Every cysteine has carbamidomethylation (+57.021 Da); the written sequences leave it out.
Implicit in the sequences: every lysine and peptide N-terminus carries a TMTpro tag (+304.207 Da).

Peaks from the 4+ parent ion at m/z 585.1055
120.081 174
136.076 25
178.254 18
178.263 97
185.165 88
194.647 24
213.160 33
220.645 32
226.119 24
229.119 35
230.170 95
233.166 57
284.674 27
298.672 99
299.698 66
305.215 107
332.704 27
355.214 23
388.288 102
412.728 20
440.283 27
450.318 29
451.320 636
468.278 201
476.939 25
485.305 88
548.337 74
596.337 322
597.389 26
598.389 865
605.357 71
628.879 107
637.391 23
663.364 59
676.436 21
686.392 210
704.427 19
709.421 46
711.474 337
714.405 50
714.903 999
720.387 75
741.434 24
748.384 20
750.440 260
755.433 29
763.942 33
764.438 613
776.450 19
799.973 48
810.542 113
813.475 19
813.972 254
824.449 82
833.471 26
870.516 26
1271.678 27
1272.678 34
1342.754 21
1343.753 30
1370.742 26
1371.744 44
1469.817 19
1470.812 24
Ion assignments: {"b7^2": 714.903, "y2": 598.389, "y1": 451.320, "b8^2": 764.438, "y3": 711.474, "b2": 596.337, "b9^2": 813.972, "b6^2": 686.392, "b1": 468.278, "imm(F)": 120.081, "y4": 810.542, "intact tag": 305.215, "b5^2": 628.879, "VL-CO internal": 185.165, "b4": 824.449, "DKDG internal": 720.387, "DK internal": 548.337, "KDG internal": 605.357, "y2^2": 299.698, "DKD internal": 663.364, "b3": 709.421, "LD internal": 229.119, "VL internal": 213.160, "b8-H2O^2": 755.433, "a1": 440.283, "b10^2": 870.516, "imm(Y)": 136.076, "LDKD internal": 776.450, "KDGV internal": 704.427}
Potential peptides: {"YQLDKDGVVLFK": "99%"}
Modifications: only the fixed ones; Calculated monoisotopic mass: 2336.3926 Da; Explained intensity: 79%; Bond coverage: 11 of 11; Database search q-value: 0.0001; Precursor neutral mass: 2336.393 Da

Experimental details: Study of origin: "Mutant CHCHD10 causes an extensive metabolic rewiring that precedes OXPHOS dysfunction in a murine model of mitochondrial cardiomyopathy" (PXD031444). Sample: Mus musculus. Experimental condition: material: heart. The peptides result from digestion with trypsin. MS2 spectra: HCD, acquired on Orbitrap Fusion Lumos.